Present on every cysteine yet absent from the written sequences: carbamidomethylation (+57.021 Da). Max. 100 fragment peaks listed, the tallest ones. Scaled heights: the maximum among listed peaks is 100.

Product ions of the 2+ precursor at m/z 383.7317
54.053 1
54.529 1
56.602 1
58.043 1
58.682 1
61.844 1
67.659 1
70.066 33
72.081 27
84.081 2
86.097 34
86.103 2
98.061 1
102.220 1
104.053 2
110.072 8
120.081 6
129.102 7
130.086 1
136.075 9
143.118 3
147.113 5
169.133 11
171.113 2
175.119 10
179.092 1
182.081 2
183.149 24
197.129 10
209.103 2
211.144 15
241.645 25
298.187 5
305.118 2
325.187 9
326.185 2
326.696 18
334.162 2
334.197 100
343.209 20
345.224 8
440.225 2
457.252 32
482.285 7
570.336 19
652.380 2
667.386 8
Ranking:
- VPLNPAR | 99%
Modifications: none; Mass error: -1.1 ppm; Explained intensity: 73%; Backbone bonds with an ion: 5 of 6; Organism: Psylliodes chrysocephalus; Observed mass: 765.449 Da
Assigned peaks: immonium P = 70.066, immonium V = 72.081, immonium L/I = 86.097, a2 = 169.133, y1 = 175.119, internal PL-CO = 183.149, b2 = 197.129, internal PL = 211.144, internal PLN = 325.187, y3-NH3 = 326.185, y6²⁺ = 334.197, y3 = 343.209, y4-NH3 = 440.225, y4 = 457.252, y5 = 570.336, y6 = 667.386

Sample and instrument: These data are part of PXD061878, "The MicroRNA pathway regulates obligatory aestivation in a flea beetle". The sample originates from Psylliodes chrysocephalus. Experimental condition: material: whole body, adult females (pool of 4). Proteins were subjected to digestion with trypsin. The fragmentation method was HCD, and the measurements were made on Q Exactive.